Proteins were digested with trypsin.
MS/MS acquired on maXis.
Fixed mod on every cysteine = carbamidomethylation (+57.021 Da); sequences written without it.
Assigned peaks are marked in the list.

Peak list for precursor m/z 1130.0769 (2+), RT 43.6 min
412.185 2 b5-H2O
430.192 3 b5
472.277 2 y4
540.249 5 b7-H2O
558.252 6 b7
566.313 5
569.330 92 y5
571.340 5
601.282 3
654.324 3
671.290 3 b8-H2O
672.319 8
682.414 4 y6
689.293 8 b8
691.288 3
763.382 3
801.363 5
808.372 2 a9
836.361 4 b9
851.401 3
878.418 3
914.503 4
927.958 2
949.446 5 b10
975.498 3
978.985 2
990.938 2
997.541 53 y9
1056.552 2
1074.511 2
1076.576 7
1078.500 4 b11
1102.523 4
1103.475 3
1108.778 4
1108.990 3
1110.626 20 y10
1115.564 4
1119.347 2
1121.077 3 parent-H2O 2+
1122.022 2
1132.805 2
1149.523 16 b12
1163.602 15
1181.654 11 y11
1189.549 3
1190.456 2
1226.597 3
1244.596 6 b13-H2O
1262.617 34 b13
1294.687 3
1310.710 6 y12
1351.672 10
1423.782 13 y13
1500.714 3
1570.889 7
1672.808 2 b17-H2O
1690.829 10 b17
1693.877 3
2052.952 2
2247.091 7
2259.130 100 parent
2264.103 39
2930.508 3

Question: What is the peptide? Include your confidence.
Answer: GTEAAGAMFLEAIPMSIPPEVK, 0.99

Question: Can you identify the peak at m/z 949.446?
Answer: m/z 949.446 = b10; the first 10 residues (GTEAAGAMFL), charge 1+.

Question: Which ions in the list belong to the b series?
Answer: b5, b7, b8, b9, b10, b11, b12, b13 and b17.

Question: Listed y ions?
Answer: y4, y5, y6, y9, y10, y11, y12 and y13.

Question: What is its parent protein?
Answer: Alpha-1-antitrypsin (SERPINA1, P01009), residues 368 to 389.